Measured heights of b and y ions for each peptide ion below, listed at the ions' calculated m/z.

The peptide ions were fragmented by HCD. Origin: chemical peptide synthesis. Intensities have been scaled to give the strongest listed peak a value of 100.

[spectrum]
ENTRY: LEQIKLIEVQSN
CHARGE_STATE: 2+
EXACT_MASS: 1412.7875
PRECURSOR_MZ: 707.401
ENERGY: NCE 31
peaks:
(133.061,50) = y1
(220.093,100) = y2
(243.134,38) = b2
(348.151,30) = y3
(371.193,62) = b3
(447.220,8) = y4
(484.277,25) = b4
(533.829,4) = b9++
(576.262,6) = y5
(597.858,4) = b10++
(612.372,10) = b5
(641.374,4) = b11++
(725.456,39) = b6
(838.540,38) = b7
(930.525,10) = y8
(967.582,45) = b8
(1043.609,4) = y9
(1066.651,36) = b9
(1171.668,5) = y10
(1194.709,16) = b10
(1281.741,3) = b11

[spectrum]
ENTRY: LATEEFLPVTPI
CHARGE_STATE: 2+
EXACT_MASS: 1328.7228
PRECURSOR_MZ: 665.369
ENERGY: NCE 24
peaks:
(132.102,2) = y1
(229.155,100) = y2
(330.202,19) = y3
(526.324,36) = y5
(544.261,2) = b5
(639.408,4) = y6
(691.330,13) = b6
(804.414,30) = b7
(1000.535,6) = b9
(1101.583,19) = b10

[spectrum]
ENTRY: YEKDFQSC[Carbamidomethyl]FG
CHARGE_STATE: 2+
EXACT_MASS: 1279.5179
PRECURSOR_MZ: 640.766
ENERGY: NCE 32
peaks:
(223.108,100) = y2
(293.113,37) = b2
(383.138,19) = y3
(406.185,16) = b6++
(421.208,4) = b3
(449.701,16) = b7++
(470.170,6) = y4
(536.235,32) = b4
(598.229,5) = y5
(683.304,24) = b5
(811.362,38) = b6
(898.394,21) = b7
(988.419,31) = y8
(1058.425,22) = b8

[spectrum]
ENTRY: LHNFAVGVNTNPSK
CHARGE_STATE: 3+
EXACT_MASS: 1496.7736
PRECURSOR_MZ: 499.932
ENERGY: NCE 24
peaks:
(147.113,3) = y1
(234.145,2) = y2
(251.150,5) = b2
(292.153,9) = b5++
(330.669,7) = y6++
(331.198,23) = y3
(341.687,4) = b6++
(365.193,3) = b3
(370.198,12) = b7++
(380.203,6) = y7++
(408.714,3) = y8++
(419.732,3) = b8++
(445.241,11) = y4
(458.248,4) = y9++
(512.262,12) = b4
(527.277,3) = b10++
(546.288,23) = y5
(583.299,58) = b5
(584.299,16) = b11++
(660.331,100) = y6
(682.367,24) = b6
(739.389,62) = b7
(759.400,9) = y7
(816.421,36) = y8
(838.457,8) = b8
(915.489,4) = y9
(952.500,1) = b9

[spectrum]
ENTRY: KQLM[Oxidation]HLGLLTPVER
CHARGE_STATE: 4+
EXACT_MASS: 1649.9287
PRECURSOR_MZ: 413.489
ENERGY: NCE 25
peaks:
(175.119,7) = y1
(250.645,85) = y4++
(301.169,4) = y5++
(304.162,19) = y2
(327.673,1) = b5++
(378.893,1) = y10+++
(384.215,2) = b6++
(384.558,3) = b10+++
(403.230,29) = y3
(412.726,14) = b7++
(414.253,6) = y7++
(469.268,83) = b8++
(500.283,100) = y4
(525.810,78) = b9++
(567.835,14) = y10++
(576.334,18) = b10++
(601.330,3) = y5
(654.339,2) = b5
(824.445,2) = b7
(937.529,4) = b8

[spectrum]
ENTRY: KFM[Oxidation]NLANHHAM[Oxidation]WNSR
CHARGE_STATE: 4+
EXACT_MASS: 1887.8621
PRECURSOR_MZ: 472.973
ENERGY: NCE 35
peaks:
(175.119,66) = y1
(212.107,8) = b3++
(262.151,44) = y2
(269.128,8) = b4++
(276.171,14) = b2
(281.640,2) = y4++
(376.194,70) = y3
(390.174,8) = y9+++
(390.677,4) = y6++
(413.853,6) = y10+++
(423.206,18) = b3
(459.206,44) = y7++
(486.740,6) = b8++
(527.735,56) = y8++
(537.249,100) = b4
(562.273,76) = y4
(584.757,44) = y9++
(590.788,12) = b10++
(620.275,52) = y10++
(650.333,26) = b5
(676.817,6) = y11++
(709.309,14) = y5
(733.839,12) = y12++
(780.346,34) = y6
(917.405,28) = y7
(972.472,6) = b8

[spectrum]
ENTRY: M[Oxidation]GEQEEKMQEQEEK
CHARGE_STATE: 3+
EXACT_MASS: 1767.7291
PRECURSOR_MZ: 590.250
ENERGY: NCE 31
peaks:
(147.113,63) = y1
(205.064,38) = b2
(276.155,51) = y2
(334.107,44) = b3
(405.198,18) = y3
(525.250,26) = y8++
(533.257,36) = y4
(589.772,52) = y9++
(654.293,33) = y10++
(662.299,78) = y5
(718.322,70) = y11++
(782.843,37) = y12++
(790.358,69) = y6
(811.354,100) = y13++
(921.398,40) = y7